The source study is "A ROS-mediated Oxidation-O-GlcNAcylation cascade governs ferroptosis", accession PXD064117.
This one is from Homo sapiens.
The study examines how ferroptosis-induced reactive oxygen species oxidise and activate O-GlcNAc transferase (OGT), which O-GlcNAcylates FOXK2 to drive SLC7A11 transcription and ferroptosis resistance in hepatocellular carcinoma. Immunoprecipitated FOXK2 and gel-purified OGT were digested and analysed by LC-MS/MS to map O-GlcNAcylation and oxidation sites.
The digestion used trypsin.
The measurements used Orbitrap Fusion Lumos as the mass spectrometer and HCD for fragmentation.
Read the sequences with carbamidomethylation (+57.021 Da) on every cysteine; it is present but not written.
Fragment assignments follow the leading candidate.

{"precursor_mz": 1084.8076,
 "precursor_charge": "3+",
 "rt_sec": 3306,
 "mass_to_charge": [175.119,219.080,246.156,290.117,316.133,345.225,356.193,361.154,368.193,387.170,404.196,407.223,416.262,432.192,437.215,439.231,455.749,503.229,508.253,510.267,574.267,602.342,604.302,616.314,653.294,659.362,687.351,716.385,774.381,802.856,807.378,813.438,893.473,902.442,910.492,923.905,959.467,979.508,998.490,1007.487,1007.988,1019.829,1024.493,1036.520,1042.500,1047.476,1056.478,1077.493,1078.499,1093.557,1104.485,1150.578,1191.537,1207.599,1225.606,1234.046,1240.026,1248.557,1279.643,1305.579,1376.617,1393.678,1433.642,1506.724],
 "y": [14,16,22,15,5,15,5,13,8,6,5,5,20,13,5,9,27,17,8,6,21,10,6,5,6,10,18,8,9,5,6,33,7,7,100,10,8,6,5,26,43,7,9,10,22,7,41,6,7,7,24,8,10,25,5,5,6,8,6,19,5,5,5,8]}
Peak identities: 175.119: y1 +R | 246.156: y2 +A | 345.225: y3 +V | 416.262: y4 +A | 602.342: y5 +W | 659.362: y6 +G | 716.385: y7 +G | 813.438: y8 +P | 407.223: y8++ | 910.492: y9 +P | 455.749: y9++ | 1077.493: y10 +S[+79.9663] | 1191.537: y12 +GG | 1248.557: y13 +G | 1305.579: y14 +G | 653.294: y14++ | 1376.617: y15 +A | 1433.642: y16 +G | 802.856: y19++ +GGG | 923.905: y23++ | 1056.478: y26++ +PPA | 219.080: b2 +M[+15.9949]A | 290.117: b3 +A | 361.154: b4 +A | 432.192: b5 +A | 503.229: b6 +A | 574.267: b7 +A | 687.351: b8 +L | 774.381: b9 +S | 902.442: b11 +GA | 959.467: b12 +G | 893.473: y9-NH3 | 979.508: y10-H3PO4 | 1093.557: y12-H3PO4 | 1150.578: y13-H3PO4 | 1207.599: y14-H3PO4 | 604.302: y14-H3PO4++ | 1506.724: y19-H3PO4 | 1007.487: y26-H3PO4++ | 1047.476: y26-H2O++ | 1234.046: y31-H3PO4++ | 368.193: b5-CH4SO | 439.231: b6-CH4SO | 510.267: b7-CH4SO | 1042.500: b13-H3PO4 | 404.196: a5 | 437.215: int PPAGGG | 1007.988: y26-H3PO4++ isotope | 1078.499: y10 isotope
Proposed peptide: M[+15.9949]AAAAAALSGAGT[+79.9663]PPAGGGAGGGGAGGGGS[+79.9663]PPGGWAVAR via the M+1 peak
Reliability: secure, 99%
Modified residues: oxidation on M1, phosphorylation on T13 and phosphorylation on S30; Chemical formula: C129H205N43O50P2S; Explained intensity: 87%; Backbone bonds with an ion: 28 of 38; Observed mass: 3251.401 Da (M+1 peak)